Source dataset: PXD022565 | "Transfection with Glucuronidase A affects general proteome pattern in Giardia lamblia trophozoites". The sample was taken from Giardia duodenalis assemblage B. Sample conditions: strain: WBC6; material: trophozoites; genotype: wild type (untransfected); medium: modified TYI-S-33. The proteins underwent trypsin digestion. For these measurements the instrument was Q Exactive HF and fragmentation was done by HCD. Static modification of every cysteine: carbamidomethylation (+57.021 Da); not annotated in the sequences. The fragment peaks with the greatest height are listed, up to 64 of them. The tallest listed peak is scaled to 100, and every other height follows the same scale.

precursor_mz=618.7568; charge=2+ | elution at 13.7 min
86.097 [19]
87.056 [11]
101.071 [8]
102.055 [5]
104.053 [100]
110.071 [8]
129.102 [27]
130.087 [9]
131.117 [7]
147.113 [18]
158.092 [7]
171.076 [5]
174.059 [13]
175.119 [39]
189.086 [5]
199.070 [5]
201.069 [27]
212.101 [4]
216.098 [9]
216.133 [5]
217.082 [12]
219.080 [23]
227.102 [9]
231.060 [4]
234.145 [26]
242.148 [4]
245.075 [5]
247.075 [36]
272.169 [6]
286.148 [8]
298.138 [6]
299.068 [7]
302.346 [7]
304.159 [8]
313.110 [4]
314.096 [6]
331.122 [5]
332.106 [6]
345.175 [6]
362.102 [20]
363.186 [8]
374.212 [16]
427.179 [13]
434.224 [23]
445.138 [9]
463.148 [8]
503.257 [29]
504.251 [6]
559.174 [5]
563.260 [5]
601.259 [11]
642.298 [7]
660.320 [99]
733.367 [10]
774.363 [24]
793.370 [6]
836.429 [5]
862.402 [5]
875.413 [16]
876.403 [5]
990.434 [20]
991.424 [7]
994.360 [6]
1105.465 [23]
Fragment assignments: 147.113 -> y1 +K; 234.145 -> y2 +S; 363.186 -> y3 +E; 434.224 -> y4 +A; 660.320 -> y6 +PE; 774.363 -> y7 +N; 875.413 -> y8 +T; 990.434 -> y9 +D; 1105.465 -> y10 +D; 247.075 -> b2 +MD; 362.102 -> b3 +D; 463.148 -> b4 +T; 129.102 -> y1-H2O; 130.087 -> y1-NH3; 216.133 -> y2-H2O; 345.175 -> y3-H2O; 445.138 -> b4-H2O; 219.080 -> a2; 189.086 -> internal DT-CO; 199.070 -> internal DT-H2O; 212.101 -> internal NP; 216.098 -> internal TN; 217.082 -> internal DT; 227.102 -> internal PE; 231.060 -> internal DD; 298.138 -> internal PEA; 314.096 -> internal DDT-H2O; 331.122 -> internal DTN; 332.106 -> internal DDT; 427.179 -> internal PEAE; 87.056 -> imm. N; 102.055 -> imm. E; 104.053 -> imm. M
Possible peptides:
1) MDDTNPEAESK [firm]
Monoisotopic mass: 1235.4976 Da | Mass error: +1.2 ppm | Bonds covered: 9 of 10 | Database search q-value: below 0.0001 | Precursor neutral mass: 1235.499 Da | Residues whose order the peaks leave open: P6-E7